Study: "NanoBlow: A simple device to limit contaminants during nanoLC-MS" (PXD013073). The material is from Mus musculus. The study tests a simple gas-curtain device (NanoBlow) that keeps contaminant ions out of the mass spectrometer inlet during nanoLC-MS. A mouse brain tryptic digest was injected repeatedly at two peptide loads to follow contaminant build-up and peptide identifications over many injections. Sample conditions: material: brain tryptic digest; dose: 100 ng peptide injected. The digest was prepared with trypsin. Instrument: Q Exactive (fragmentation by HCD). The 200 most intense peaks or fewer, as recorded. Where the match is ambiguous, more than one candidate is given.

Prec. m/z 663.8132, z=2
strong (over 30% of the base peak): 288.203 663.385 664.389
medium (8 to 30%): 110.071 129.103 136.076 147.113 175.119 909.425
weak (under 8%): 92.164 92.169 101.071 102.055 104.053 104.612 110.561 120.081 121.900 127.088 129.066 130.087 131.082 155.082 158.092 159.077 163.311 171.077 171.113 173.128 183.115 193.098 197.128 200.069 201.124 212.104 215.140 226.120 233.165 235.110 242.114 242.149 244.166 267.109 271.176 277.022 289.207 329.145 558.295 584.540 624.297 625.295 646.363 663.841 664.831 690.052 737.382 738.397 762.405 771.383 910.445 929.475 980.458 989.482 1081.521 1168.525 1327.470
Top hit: SASTAGDIAC[Carbamidomethyl]AFR
Est. probability: 99%
Molecular formula: C54H87N17O20S; Precursor error: +6.4 ppm; Backbone bonds with an ion: 7 of 12; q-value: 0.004; Protein: SLIT-ROBO Rho GTPase-activating protein 2 (Srgap2, Q91Z67); Protein positions: 1011-1023; Species: Mus musculus; Residues the ladder does not order: S1-A2, G6-D7, A9-F12
Ion assignments: 120.08 immonium F, 131.08 a2, 158.09 y1-NH3, 159.08 b2, 175.12 y1, 329.15 b4-H2O, 624.30 y5, 625.30 y5 iso1, 737.38 y6, 909.43 y8, 980.46 y9, 1081.52 y10, 1168.53 y11